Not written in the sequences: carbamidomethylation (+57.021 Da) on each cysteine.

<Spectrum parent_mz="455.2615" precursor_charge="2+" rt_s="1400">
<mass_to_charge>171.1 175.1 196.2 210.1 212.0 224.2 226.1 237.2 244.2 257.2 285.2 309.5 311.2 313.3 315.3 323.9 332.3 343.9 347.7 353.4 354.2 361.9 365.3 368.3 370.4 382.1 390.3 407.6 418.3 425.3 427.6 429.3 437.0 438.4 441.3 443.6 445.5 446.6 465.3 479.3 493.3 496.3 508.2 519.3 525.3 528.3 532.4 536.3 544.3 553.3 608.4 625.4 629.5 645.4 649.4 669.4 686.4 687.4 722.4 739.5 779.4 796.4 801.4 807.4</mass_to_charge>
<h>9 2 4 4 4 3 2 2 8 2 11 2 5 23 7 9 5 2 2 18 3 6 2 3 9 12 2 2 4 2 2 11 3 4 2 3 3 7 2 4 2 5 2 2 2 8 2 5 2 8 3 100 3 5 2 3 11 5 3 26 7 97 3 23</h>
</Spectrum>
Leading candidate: IGNPVNAPK
How sure: high
Formula: C40H68N12O12
Calculated mass: 908.5080 Da
Precursor error: +0.5 ppm
Bond coverage: 7 of 8
Assignments: 171.1 is b2, 226.1 is y2-18, 244.2 is y2, 257.2 is a3, 285.2 is b3, 313.3 is y6^2+, 315.3 is y3, 370.4 is y7^2+, 382.1 is b4, 429.3 is y4, 528.3 is y5, 608.4 is y6-17, 625.4 is y6, 649.4 is b7-17, 722.4 is y7-17, 739.5 is y7, 779.4 is y8-17, 796.4 is y8

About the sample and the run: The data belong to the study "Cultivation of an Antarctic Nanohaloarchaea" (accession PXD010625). The sample: run type: fraction series; organism: Candidatus Nanohaloarchaeum antarcticus with Halorubrum lacusprofundi (enrichment co-culture); material: cells (whole cell protein extract); extract: SDS-PAGE gel slice, in-gel trypsin digest; fraction: gel slice 175-315 kDa. The proteins were cleaved with trypsin. Spectrometer: Orbitrap Fusion Lumos. Fragment masses are of low resolution, good to about 0.5 m/z.